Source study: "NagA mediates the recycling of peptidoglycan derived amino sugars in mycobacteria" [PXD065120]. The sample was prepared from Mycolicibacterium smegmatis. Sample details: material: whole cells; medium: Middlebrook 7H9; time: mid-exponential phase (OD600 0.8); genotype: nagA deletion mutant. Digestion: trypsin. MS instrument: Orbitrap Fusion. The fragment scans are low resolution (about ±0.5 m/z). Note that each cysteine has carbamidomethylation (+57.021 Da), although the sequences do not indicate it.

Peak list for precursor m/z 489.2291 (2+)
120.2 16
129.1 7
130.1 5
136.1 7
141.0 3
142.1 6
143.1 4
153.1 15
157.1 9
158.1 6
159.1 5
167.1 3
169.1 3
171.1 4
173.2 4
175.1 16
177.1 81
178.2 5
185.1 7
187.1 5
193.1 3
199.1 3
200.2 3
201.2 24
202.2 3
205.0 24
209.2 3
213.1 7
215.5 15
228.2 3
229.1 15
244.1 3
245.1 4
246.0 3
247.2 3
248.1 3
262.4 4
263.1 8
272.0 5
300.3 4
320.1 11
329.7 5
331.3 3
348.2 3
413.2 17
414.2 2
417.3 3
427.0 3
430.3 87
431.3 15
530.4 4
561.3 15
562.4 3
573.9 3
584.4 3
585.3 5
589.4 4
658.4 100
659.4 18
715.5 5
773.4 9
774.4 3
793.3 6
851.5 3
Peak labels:
658.4,y6
430.3,y4
177.1,a2
205.0,b2
659.4,y6 isotope
413.2,y4-NH3
120.2,immonium F
175.1,y1
561.3,y5
431.3,y4 isotope
320.1,b3
773.4,y7
157.1,y1-H2O
329.7,y6²⁺
187.1,b2-H2O
774.4,y7 isotope
562.4,y5 isotope
417.3,b4
414.2,y4-NH3 isotope
Rank 1: GFDPMPASR
Match confidence: very high
Chemical formula: C42H64N12O13S; Calculated mass: 976.4437 Da; Bond coverage: 5 of 8; Source protein: 3-hydroxyisobutyrate dehydrogenase (mmsB, A0QSJ0); Location: 29-37; Neutral mass: 976.444 Da